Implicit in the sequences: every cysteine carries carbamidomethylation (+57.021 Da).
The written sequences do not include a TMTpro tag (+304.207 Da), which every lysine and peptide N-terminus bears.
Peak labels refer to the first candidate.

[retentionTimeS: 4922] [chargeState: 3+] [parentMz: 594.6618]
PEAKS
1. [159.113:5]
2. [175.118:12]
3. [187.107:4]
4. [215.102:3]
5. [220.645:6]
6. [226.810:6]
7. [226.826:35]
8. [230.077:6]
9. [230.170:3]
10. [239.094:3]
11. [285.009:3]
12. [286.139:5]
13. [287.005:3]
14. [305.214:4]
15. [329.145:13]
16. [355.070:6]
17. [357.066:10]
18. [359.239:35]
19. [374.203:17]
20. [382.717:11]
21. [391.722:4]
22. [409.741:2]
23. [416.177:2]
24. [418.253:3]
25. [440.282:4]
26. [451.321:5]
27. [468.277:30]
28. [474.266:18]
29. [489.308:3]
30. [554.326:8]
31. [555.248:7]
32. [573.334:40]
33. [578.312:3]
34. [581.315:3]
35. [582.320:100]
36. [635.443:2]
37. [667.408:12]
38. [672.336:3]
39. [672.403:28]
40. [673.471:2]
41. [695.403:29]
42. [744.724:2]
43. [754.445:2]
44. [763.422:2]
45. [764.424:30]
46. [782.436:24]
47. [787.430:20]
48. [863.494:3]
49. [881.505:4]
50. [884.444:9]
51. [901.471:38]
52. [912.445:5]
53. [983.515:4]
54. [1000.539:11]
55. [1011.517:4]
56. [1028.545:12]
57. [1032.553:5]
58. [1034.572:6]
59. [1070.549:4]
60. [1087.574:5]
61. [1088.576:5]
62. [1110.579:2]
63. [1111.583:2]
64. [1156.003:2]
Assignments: internal-SV-CO at 159.113 | y1 at 175.118 | internal-SV at 187.107 | internal-DV at 215.102 | internal-ND at 230.077 | internal-VDA at 286.139 | intact tag at 305.214 | internal-VND at 329.145 | y3 at 359.239 | internal-SVND at 416.177 | a1 at 440.282 | b1 at 468.277 | y4 at 474.266 | a2 at 554.326 | y5 at 573.334 | b2 at 582.320 | a3 at 667.408 | y6 at 672.403 | b3 at 695.403 | a4 at 754.445 | b4-H2O at 764.424 | b4 at 782.436 | y7 at 787.430 | b5-H2O at 863.494 | b5 at 881.505 | y8-NH3 at 884.444 | y8 at 901.471 | y9-NH3 at 983.515 | y9 at 1000.539 | y10-NH3 at 1070.549 | y10 at 1087.574 | y10 isotope at 1088.576 | b7 at 1110.579 | b7 isotope at 1111.583
Sequence: YNISVNDVVDAIR - 0.99
PTMs: only the fixed ones; Molecular formula: C72[13C]7H129N19[15N]2O25; Precursor mass error: -0.5 ppm; Matched intensity: 75%; Cleavages seen: 11 of 12; Precursor neutral mass: 1780.964 Da

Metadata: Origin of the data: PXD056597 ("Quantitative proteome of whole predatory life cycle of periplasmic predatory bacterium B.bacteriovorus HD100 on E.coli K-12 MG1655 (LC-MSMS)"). Sample species: Bdellovibrio bacteriovorus HD100. Sample details: strain: HD100 and K-12 MG1655; material: cell pellet; genotype: wild type; medium: Ca/HEPES buffer. Protease used: trypsin. Note that the instrument was Orbitrap Fusion Lumos.